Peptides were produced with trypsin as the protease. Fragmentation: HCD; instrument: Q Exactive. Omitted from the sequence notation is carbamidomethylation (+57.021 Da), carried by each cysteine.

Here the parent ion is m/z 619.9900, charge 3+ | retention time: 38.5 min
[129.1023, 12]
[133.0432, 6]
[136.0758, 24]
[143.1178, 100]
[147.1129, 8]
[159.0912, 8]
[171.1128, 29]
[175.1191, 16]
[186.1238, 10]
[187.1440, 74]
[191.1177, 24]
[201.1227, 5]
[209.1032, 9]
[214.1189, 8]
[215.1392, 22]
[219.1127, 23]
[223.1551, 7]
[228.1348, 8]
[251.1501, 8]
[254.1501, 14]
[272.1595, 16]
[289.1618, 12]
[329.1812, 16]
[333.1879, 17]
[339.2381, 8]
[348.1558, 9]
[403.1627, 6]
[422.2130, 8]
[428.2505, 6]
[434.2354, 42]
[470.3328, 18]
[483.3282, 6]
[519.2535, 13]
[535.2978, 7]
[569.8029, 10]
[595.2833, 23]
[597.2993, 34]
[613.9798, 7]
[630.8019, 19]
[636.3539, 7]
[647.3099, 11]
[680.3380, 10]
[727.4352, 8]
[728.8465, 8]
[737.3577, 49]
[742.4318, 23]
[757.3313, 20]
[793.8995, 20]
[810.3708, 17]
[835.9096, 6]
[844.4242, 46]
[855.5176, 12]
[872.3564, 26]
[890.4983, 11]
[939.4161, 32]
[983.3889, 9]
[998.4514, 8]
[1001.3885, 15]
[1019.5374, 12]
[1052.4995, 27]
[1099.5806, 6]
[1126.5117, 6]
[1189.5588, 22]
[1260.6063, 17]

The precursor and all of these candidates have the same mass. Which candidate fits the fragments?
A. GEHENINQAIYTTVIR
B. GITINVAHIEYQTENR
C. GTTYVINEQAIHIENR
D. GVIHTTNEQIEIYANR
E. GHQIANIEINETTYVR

B

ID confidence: 0.99
Interpreted peaks:
immonium Y	136.0758
a2	143.1178
b2	171.1128
y1	175.1191
int. NV-CO	186.1238
int. IT-CO	187.1440
int. AH	209.1032
int. NV	214.1189
int. IT	215.1392
int. HI-CO	223.1551
int. IN	228.1348
int. HI	251.1501
b3-H2O	254.1501
b3	272.1595
y2	289.1618
int. TIN	329.1812
int. NVAH	422.2130
int. TINV	428.2505
y4	519.2535
y9²⁺	595.2833
p-H2O³⁺	613.9798
y10²⁺	630.8019
y5	647.3099
y11²⁺	680.3380
y12-NH3²⁺	728.8465
y12²⁺	737.3577
y13²⁺	793.8995
y6	810.3708
y14-NH3²⁺	835.9096
y14²⁺	844.4242
y7	939.4161
y8	1052.4995
y9	1189.5588
y10	1260.6063
Likely co-fragmented peptide: KLLQMAGIEDCYTSAR (3+), giving y3 333.1879, y4 434.2354, b4 483.3282, y5 597.2993, b7 742.4318, y6 757.3313, b8 855.5176, y7 872.3564, b10 1099.5806